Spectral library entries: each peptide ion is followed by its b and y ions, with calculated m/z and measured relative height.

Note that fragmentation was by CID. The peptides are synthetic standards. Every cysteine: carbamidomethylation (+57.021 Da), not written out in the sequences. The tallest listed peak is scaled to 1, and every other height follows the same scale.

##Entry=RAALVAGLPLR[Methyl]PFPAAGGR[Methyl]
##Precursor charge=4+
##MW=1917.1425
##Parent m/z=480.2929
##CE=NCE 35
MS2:
271.656 = 0.03 <y6 2+>
291.690 = 0.03 <b6 2+>
303.178 = 0.03 <y3>
320.200 = 0.11 <b7 2+>
374.215 = 0.04 <y4>
376.742 = 0.29 <b8 2+>
389.565 = 0.43 <y11 3+>
412.267 = 0.02 <b4>
425.269 = 0.01 <b9 2+>
427.259 = 0.03 <y12 3+>
445.252 = 0.02 <y5>
446.266 = 0.06 <y13 3+>
459.622 = 0.03 <b13 3+>
469.945 = 0.08 <y14 3+>
491.973 = 0.01 <b14 3+>
511.335 = 0.06 <b5>
515.652 = 0.03 <b15 3+>
535.317 = 0.02 <y10 2+>
539.331 = 0.03 <b16 3+>
542.305 = 0.01 <y6>
564.342 = 0.01 <y17 3+>
577.346 = 0.02 <b18 3+>
582.372 = 0.03 <b6>
583.843 = 1.00 <y11 2+>
639.394 = 0.34 <b7>
640.385 = 0.16 <y12 2+>
668.896 = 0.07 <y13 2+>
689.373 = 0.06 <y7>
704.415 = 0.04 <y14 2+>
752.478 = 0.08 <b8>
772.975 = 0.02 <b15 2+>

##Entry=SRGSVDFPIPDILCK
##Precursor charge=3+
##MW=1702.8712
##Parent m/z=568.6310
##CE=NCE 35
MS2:
307.143 = 0.01 <y2>
373.199 = 0.50 <y6 2+>
375.182 = 0.07 <b7 2+>
420.228 = 0.02 <y3>
423.709 = 0.46 <b8 2+>
478.268 = 0.22 <y8 2+>
480.251 = 0.63 <b9 2+>
487.262 = 0.01 <b5>
533.312 = 0.02 <y4>
551.802 = 0.03 <y9 2+>
602.289 = 0.04 <b6>
642.833 = 0.02 <b12 2+>
648.339 = 0.02 <y5>
699.375 = 0.03 <b13 2+>
730.876 = 0.01 <y13 2+>
745.391 = 1.00 <y6>
749.358 = 0.23 <b7>
779.390 = 0.05 <b14 2+>
858.475 = 0.04 <y7>
955.528 = 0.06 <y8>
959.495 = 0.17 <b9>

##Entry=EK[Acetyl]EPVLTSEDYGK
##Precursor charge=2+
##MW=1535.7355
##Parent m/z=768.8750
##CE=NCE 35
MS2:
300.155 = 0.04 <b2>
367.198 = 0.04 <y3>
429.198 = 0.14 <b3>
482.225 = 0.05 <y4>
554.780 = 0.13 <y10 2+>
611.267 = 0.05 <y5>
619.301 = 0.04 <y11 2+>
625.319 = 0.03 <b5>
698.299 = 0.50 <y6>
704.354 = 0.02 <y12 2+>
738.403 = 0.08 <b6>
799.347 = 0.72 <y7>
839.451 = 0.05 <b7>
912.431 = 0.67 <y8>
1011.499 = 0.03 <y9>
1108.552 = 1.00 <y10>
1170.552 = 0.02 <b10>
1237.595 = 0.28 <y11>
1333.616 = 0.02 <b11>

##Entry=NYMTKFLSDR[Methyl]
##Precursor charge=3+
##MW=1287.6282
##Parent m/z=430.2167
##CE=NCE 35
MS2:
189.135 = 0.01 <y1>
252.642 = 0.02 <y4 2+>
278.114 = 0.21 <b2>
304.162 = 0.01 <y2>
326.177 = 0.03 <y5 2+>
390.224 = 0.02 <y6 2+>
391.194 = 0.18 <y3>
393.186 = 0.02 <b6 2+>
409.154 = 0.05 <b3>
440.748 = 0.12 <y7 2+>
449.728 = 0.02 <b7 2+>
493.244 = 0.02 <b8 2+>
504.278 = 0.04 <y4>
506.268 = 1.00 <y8 2+>
587.800 = 0.09 <y9 2+>
638.297 = 0.01 <b5>
651.346 = 0.02 <y5>
785.365 = 0.02 <b6>

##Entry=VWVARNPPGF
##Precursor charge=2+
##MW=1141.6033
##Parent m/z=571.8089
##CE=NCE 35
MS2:
166.086 = 0.06 <y1>
223.108 = 0.01 <y2>
286.155 = 0.63 <b2>
320.160 = 0.16 <y3>
385.223 = 0.20 <b3>
412.232 = 0.05 <b7 2+>
417.213 = 0.87 <y4>
429.235 = 0.14 <y8 2+>
456.261 = 0.08 <b4>
460.759 = 0.13 <b8 2+>
489.269 = 0.82 <b9 2+>
522.275 = 0.17 <y9 2+>
531.256 = 0.23 <y5>
612.362 = 0.25 <b5>
687.357 = 0.18 <y6>
726.405 = 0.81 <b6>
758.394 = 0.53 <y7>
823.457 = 0.17 <b7>
857.463 = 1.00 <y8>
977.532 = 0.23 <b9>

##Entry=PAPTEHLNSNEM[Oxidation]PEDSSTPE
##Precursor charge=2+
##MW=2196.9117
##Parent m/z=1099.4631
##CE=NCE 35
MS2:
346.161 = 0.03 <y3>
496.240 = 0.03 <b5>
520.225 = 0.05 <y5>
633.299 = 0.07 <b6>
635.252 = 0.02 <y6>
746.383 = 0.18 <b7>
764.294 = 0.06 <y7>
782.341 = 0.06 <b14 2+>
839.854 = 0.25 <b15 2+>
851.847 = 0.06 <y15 2+>
860.426 = 0.21 <b8>
861.347 = 0.78 <y8>
883.370 = 0.21 <b16 2+>
916.368 = 0.02 <y16 2+>
926.886 = 0.13 <b17 2+>
947.458 = 0.17 <b9>
977.410 = 0.89 <b18 2+>
1008.383 = 0.16 <y9>
1015.418 = 0.37 <y18 2+>
1025.937 = 0.08 <b19 2+>
1050.937 = 0.06 <y19 2+>
1061.501 = 0.11 <b10>
1137.425 = 0.03 <y10>
1190.544 = 0.34 <b11>
1251.468 = 0.05 <y11>
1337.579 = 1.00 <b12>
1338.500 = 0.92 <y12>
1434.632 = 0.02 <b13>
1452.543 = 0.06 <y13>
1563.674 = 0.13 <b14>
1565.627 = 0.06 <y14>
1678.701 = 0.20 <b15>
1702.686 = 0.05 <y15>
1765.733 = 0.03 <b16>
1852.765 = 0.03 <b17>
1953.813 = 0.11 <b18>